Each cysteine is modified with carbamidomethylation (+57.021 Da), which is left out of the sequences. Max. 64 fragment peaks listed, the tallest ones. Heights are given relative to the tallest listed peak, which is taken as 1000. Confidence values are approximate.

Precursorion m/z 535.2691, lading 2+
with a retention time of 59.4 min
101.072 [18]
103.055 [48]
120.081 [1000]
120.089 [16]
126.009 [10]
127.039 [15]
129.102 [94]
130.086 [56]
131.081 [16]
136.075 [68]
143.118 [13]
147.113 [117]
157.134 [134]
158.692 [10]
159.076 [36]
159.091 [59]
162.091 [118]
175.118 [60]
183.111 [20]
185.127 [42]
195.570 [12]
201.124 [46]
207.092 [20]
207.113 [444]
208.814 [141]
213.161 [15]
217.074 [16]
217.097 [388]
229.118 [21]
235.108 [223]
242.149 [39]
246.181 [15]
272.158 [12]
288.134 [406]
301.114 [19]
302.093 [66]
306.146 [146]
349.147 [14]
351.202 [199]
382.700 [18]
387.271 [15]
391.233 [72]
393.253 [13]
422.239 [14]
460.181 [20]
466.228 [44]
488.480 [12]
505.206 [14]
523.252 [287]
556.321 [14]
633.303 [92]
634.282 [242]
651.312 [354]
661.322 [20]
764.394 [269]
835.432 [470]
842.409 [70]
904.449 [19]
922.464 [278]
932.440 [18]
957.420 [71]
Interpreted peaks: y_1 147.113, y_3 351.202, y_4 466.228, y_5 523.252, y_6 651.312, y_7 764.394, y_7^2 382.700, y_8 835.432, y_9 922.464, b_2 235.108, b_3 306.146, y_1-H2O 129.102, y_1-NH3 130.086, y_6-H2O 633.303, y_6-NH3 634.282, y_9-H2O 904.449, b_2-H2O 217.097, b_3-H2O 288.134, a_2 207.113, SA-CO internal 131.081, AI-CO internal 157.134, SA internal 159.076, AI internal 185.127, IQ internal 242.149, SAI internal 272.158, QGD internal 301.114, Q immonium 101.072, F immonium 120.081
Call: FSAIQGDGFK
Certainty: 0.99
Formula: C49H72N12O15
Calculated monoisotopic mass: 1068.5240 Da
Share of listed intensity explained: 83%
Bonds covered: 8 of 9
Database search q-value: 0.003

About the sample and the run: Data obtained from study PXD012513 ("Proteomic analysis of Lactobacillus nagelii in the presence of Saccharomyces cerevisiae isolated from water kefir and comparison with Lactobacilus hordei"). Experimental condition: organism: Liquorilactobacillus hordei; strain: TMW 1.1822; material: whole culture cells; treatment: none (single culture); time: 10 hour; medium: water kefir medium. Digestion of the proteins employed trypsin. The measurements used Q Exactive HF as the mass spectrometer and HCD for fragmentation.